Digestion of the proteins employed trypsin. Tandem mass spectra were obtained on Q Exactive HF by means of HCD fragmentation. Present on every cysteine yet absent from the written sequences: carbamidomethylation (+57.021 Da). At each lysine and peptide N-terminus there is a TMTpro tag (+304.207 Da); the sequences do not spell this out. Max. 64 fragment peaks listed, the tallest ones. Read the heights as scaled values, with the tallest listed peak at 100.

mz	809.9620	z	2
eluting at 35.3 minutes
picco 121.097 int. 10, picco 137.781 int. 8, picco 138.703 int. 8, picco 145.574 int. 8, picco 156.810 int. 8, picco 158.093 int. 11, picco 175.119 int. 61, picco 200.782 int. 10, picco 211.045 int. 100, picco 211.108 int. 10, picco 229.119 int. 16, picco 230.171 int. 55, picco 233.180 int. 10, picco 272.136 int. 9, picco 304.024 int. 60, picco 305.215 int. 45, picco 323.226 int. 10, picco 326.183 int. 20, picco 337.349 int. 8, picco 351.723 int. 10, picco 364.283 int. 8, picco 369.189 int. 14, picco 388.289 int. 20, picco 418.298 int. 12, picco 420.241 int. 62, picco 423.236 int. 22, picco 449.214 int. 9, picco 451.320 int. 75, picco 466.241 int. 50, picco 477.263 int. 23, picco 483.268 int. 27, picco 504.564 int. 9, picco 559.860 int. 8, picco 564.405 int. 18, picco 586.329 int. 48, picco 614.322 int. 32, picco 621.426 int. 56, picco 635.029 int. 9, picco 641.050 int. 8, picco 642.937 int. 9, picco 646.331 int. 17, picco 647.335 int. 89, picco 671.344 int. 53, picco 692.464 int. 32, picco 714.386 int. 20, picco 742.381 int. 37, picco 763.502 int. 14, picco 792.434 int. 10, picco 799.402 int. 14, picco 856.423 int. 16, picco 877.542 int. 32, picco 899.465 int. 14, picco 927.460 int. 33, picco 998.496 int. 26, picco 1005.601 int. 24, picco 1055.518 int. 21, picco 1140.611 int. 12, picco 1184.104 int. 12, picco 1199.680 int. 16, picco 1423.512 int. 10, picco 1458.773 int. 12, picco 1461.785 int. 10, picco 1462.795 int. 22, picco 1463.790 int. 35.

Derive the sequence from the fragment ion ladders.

The precursor sits at m/z 809.9620 with charge 2+, so the neutral mass is 1617.909 Da.

y series read C-terminus first; origin at water plus a proton (19.018):
y1 451.320: +432.302 = K(+304.21)
y2 564.405: +113.085 = L/I
y3 621.426: +57.021 = G
y4 692.464: +71.038 = A
y5 763.502: +71.038 = A
y 877.542: +114.040 = possibly N, or G + G
y 1005.601: +128.059 = possibly Q, or A + G (order not shown)
y 1199.680: +194.079 = possibly G + H (order not shown)
Gap from the last y ion to MH+: 419.24 = possibly D, after taking off the terminal +304.21

Reading from the N-terminal end, the b series starts at a proton (1.007):
b1 420.241: +419.234 = possibly D, after taking off the terminal +304.21
b2 477.263: +57.022 = G
b3 614.322: +137.059 = H
b4 671.344: +57.022 = G
b5 742.381: +71.037 = A
b6 799.402: +57.021 = G
b7 856.423: +57.021 = G
b8 927.460: +71.037 = A
b9 998.496: +71.036 = A
b10 1055.518: +57.022 = G
From the final b ion to the full peptide (MH+, water subtracted): 545.39 = possibly K(+304.21) + L/I (order not shown)

Reading, N- to C-terminus: {419.234}GHGAGGAAGLK (unresolved stretches are given as masses). Any L could be I.

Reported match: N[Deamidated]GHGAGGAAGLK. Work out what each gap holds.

The gap of 419.234 is [TMTpro]-N[Deamidated], calculated 419.234.
Whole peptide: calculated 1617.908 Da, measured 1617.909.

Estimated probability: 99%
Identified fragments:
y1+: 451.320
y2+: 564.405
y3+: 621.426
y4+: 692.464
y5+: 763.502
y7+: 877.542
y9+: 1005.601
y11+: 1199.680
b1+: 420.241
b2+: 477.263
b3+: 614.322
b4+: 671.344
b5+: 742.381
b6+: 799.402
b7+: 856.423
b8+: 927.460
b9+: 998.496
b10+: 1055.518
a3+: 586.329
a5+: 714.386
a8+: 899.465
cleaved tag: 305.215